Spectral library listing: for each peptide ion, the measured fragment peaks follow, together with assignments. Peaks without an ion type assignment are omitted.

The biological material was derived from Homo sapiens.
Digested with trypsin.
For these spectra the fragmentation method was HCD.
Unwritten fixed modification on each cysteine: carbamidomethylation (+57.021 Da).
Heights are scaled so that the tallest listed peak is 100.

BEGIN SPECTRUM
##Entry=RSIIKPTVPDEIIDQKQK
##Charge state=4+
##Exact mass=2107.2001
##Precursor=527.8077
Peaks
129.102	86 <y1-H2O>
147.113	8 <y1>
181.097	24 <PT-H2O internal>
199.108	5 <PT internal>
213.086	7 <PD internal>
229.119	5 <ID internal>
257.161	7 <y2-H2O>
275.171	10 <y2>
280.166	18 <PTV-H2O internal>
298.178	6 <PTV internal>
342.130	18 <PDE internal>
357.227	5 <b3>
380.221	5 <y6²⁺>
442.315	19 <a4>
455.215	7 <PDEI internal>
470.308	100 <b4>
514.297	6 <y4-NH3>
598.407	61 <b5>
618.851	6 <b11²⁺>
629.327	9 <y5-NH3>
646.351	65 <y5>
759.438	40 <y6>
END SPECTRUM
Probability correct: 99%

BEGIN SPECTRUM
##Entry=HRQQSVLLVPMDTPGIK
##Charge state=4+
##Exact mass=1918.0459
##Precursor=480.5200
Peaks
110.072	22 <imm H>
129.103	32 <y1-H2O>
130.087	21 <y1-NH3>
147.113	21 <y1>
257.172	7 <RQ-CO internal>
260.197	14 <y2>
285.167	32 <RQ internal>
294.167	6 <b2>
319.162	19 <b5²⁺>
368.696	48 <b6²⁺>
414.271	30 <y4>
425.238	100 <b7²⁺>
429.723	30 <y8²⁺>
515.320	11 <y5>
630.346	32 <y6>
736.385	20 <b6>
761.386	22 <y7>
849.470	30 <b7>
858.440	28 <y8>
962.554	14 <b8>
END SPECTRUM
Probability correct: 99%